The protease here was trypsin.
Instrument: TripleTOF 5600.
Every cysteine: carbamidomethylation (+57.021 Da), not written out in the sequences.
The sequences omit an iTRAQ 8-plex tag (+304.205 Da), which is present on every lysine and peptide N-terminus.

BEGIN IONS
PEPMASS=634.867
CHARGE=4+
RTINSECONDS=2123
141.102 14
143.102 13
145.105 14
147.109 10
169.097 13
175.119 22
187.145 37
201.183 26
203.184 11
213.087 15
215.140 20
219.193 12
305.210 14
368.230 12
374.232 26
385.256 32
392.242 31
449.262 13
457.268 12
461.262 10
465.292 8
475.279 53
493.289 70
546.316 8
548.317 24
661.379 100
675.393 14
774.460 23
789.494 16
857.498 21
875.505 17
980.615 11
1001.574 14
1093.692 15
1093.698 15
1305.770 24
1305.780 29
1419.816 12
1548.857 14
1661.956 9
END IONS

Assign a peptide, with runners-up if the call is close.
STPAITLENPDIKYPLR - 99%

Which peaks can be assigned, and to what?
175.119 → y1
385.256 → y3
548.317 → y4
980.615 → y5
1093.698 → y6
1305.780 → y8
1419.816 → y9
1548.857 → y10
1661.956 → y11
392.242 → b1
493.289 → b2
661.379 → b4
774.460 → b5
875.505 → b6
368.230 → y3-NH3
475.279 → b2-H2O
857.498 → b6-H2O
465.292 → a2
141.102 → internal PA-CO
169.097 → internal PA
187.145 → internal IT-CO
213.087 → internal PD
215.140 → internal IT
305.210 → whole tag

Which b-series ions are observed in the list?
b1, b2, b4, b5 and b6.

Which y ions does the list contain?
y1, y3, y4, y5, y6, y8, y9, y10 and y11.

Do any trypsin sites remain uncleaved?
1 missed, following K13.